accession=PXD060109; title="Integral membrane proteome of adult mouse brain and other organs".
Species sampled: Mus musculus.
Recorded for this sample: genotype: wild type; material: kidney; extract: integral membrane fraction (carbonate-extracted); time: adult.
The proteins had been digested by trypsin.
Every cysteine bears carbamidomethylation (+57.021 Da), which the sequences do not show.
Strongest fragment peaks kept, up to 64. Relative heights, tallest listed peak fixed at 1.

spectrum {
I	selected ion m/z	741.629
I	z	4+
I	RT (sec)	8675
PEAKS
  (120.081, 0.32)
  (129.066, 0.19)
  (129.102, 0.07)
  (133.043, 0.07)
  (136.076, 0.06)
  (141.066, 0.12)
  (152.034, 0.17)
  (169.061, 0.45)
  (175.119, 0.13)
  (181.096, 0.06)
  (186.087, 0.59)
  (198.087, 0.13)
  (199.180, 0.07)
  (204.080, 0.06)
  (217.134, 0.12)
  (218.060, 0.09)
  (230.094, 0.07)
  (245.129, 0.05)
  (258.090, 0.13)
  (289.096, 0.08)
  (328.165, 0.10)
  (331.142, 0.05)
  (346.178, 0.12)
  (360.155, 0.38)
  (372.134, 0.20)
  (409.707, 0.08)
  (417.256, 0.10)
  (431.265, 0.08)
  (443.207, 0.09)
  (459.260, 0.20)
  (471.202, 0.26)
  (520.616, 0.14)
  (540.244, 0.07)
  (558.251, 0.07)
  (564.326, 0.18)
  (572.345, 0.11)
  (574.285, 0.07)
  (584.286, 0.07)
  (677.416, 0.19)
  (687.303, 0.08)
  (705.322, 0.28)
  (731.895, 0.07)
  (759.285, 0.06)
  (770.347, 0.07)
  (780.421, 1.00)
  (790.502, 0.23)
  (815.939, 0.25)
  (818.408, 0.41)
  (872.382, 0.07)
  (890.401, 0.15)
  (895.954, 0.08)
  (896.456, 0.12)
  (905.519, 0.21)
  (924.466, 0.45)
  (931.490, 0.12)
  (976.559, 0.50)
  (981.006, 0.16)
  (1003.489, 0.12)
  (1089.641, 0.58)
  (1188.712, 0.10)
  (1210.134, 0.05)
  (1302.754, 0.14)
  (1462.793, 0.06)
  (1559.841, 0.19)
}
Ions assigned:
120.08: F immonium
133.04: C(cam) immonium
169.06: b2-NH3
175.12: y1
186.09: b2
217.13: int. PF-CO
218.06: int. GC
230.09: int. PC-CO
245.13: int. PF
258.09: int. PC
289.10: int. GCA
328.17: int. PTF-H2O
331.14: int. IGC
346.18: int. PTF
360.16: int. PFD
372.13: int. PCN
417.26: y3
431.27: int. FLIG
459.26: int. PTFL
471.20: int. PCNV
520.62: y13+++
564.33: y4
572.35: int. PTFLI
584.29: int. PCNVI
677.42: y5
705.32: int. PFDPTF
731.90: y12++
780.42: y13++
790.50: y6
815.94: y14++
890.40: b8
895.95: y15++
896.46: y15++ M+1
905.52: y7
924.47: y16++
976.56: y8
981.01: y17++
1003.49: b9
1089.64: y9
1188.71: y10
1210.13: y21++
1302.75: y11
1462.79: y12
1559.84: y13
Candidate: GQPFDPTFLIGCAPCNVIADILFNKR 99%
Explained intensity: 81%; Backbone bonds with an ion: 19 of 25; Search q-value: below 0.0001; Neutral mass: 2962.487 Da; Order not fixed by the main ion series: G1-Q2, P3-D5, P6-F8, N24-K25